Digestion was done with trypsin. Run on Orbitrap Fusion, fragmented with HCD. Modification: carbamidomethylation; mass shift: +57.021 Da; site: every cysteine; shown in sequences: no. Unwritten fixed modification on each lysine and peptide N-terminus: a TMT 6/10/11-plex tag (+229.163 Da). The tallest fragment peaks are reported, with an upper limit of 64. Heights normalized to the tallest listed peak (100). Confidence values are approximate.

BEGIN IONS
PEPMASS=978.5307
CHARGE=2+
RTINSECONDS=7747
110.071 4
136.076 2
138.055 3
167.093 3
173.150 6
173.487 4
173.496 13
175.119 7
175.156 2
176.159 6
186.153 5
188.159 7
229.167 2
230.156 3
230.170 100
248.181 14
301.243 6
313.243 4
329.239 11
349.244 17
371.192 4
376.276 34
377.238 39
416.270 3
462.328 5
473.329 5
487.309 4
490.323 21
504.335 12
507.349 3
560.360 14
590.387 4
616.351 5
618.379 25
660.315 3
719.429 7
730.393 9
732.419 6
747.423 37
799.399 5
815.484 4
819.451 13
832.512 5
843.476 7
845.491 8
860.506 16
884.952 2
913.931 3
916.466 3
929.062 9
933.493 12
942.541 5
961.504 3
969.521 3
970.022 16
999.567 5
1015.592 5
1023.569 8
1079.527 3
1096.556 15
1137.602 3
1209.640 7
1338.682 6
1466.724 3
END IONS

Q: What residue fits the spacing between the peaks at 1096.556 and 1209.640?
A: The interval measures 113.084 and matches leucine or isoleucine (L/I), residue mass 113.084.

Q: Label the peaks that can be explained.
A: 376.276 = y1 | 504.335 = y2 | 732.419 = y4 | 819.451 = y5 | 933.493 = y6 | 1096.556 = y7 | 1209.640 = y8 | 377.238 = b1 | 490.323 = b2 | 618.379 = b3 | 747.423 = b4 | 860.506 = b5 | 1023.569 = b6 | 1137.602 = b7 | 1338.682 = b9 | 487.309 = y2-NH3 | 916.466 = y6-NH3 | 1079.527 = y7-NH3 | 730.393 = b4-NH3 | 843.476 = b5-NH3 | 349.244 = a1 | 462.328 = a2 | 590.387 = a3 | 719.429 = a4 | 832.512 = a5 | 969.521 = precursor-H2O^2 | 970.022 = precursor-NH3^2 | 371.192 = int(LQE) | 136.076 = immonium Y | 230.170 = tag ion

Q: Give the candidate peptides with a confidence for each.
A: FLQEIYNSNNQK
Estimated probability: 99%